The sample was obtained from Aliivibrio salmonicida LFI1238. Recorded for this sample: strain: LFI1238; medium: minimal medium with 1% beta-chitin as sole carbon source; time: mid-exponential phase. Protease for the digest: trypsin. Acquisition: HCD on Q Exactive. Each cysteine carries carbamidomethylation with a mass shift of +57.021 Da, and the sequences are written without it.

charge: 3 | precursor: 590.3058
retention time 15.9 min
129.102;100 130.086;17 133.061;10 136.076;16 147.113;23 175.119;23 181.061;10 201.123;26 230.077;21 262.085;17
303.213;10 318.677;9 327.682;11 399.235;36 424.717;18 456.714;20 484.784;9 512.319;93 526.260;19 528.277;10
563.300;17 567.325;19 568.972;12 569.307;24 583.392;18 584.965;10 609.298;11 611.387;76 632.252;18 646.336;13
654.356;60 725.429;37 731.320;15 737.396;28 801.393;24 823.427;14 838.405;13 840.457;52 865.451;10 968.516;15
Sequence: RLELVNDQM(ox)STYRK
Confidence: 99%
Modifications: oxidation on M9
Elemental formula: C74H125N23O25S
Theoretical neutral mass: 1767.8938 Da
Error: +1.0 ppm
Matched intensity: 76%
Bond coverage: 10 of 13
Neutral mass: 1767.896 Da
Stretches of unproven order: R1-E3, T11-Y12
Fragment ions:
  129.102 y1-H2O
  512.319 b4
  611.387 b5
  654.356 y5
  840.457 b7
  725.429 b6
  399.235 b3
  737.396 y6-CH4SO
  569.307 parent-CH4SO³⁺+i
  801.393 y6
  147.113 y1
  230.077 internal ND
  456.714 y7-NH3²⁺
  567.325 y4
  583.392 a5
  130.086 y1-NH3
  136.076 Imm-Y
  968.516 b8
  823.427 b7-NH3
  568.972 parent-CH4SO³⁺
  327.682 y5²⁺
  865.451 y7-CH4SO
  303.213 y2
  318.677 y5-H2O²⁺